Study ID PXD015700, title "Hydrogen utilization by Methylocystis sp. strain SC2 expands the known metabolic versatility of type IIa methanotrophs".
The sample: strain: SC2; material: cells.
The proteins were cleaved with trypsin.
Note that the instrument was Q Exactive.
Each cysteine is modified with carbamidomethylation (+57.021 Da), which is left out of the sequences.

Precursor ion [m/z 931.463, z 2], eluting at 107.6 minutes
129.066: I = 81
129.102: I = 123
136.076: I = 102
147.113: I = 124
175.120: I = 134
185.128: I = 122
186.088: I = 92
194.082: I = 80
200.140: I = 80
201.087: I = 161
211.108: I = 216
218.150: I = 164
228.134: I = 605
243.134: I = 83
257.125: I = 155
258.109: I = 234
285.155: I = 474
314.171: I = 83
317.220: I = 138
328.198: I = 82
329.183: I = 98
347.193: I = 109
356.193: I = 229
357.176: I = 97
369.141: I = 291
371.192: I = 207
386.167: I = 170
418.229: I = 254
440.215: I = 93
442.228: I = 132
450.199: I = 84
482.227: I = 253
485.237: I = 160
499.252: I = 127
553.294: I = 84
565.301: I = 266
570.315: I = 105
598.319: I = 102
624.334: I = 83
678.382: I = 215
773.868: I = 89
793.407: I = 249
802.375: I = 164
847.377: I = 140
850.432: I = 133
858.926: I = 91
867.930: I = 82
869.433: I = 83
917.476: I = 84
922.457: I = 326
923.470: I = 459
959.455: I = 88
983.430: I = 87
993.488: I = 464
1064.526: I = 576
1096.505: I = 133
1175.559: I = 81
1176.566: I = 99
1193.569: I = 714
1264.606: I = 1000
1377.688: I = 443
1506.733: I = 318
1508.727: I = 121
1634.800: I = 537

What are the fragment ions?
1264.61 → y12
1193.57 → y11
228.13 → b2
1064.53 → y10
1634.80 → y16
285.16 → b3
993.49 → y9
1377.69 → y13
922.46 → y8
1506.73 → y14
565.30 → y5
418.23 → y4
793.41 → y7
258.11 → internal GAE
356.19 → b4
211.11 → b2-NH3
678.38 → y6
371.19 → internal GAEL
386.17 → internal QGAE
218.15 → y2
201.09 → internal AE
485.24 → b5
257.13 → internal QGA
147.11 → y1
129.10 → y1-H2O
185.13 → internal LA
347.19 → y3
598.32 → b6
1176.57 → y11-H2O M+1
329.18 → y3-H2O
186.09 → internal QG
869.43 → b9
314.17 → internal AEL
243.13 → internal EL
328.20 → a4
1175.56 → y11-H2O
129.07 → internal GA
200.14 → a2

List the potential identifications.
VQGAELAEAAEDLFAEAK 0.99

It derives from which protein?
DUF5132 domain-containing protein (EHO51_12460, A0A3G8MBT4, Methylocystis rosea), residues 48 to 65 (shared; other genes: 1).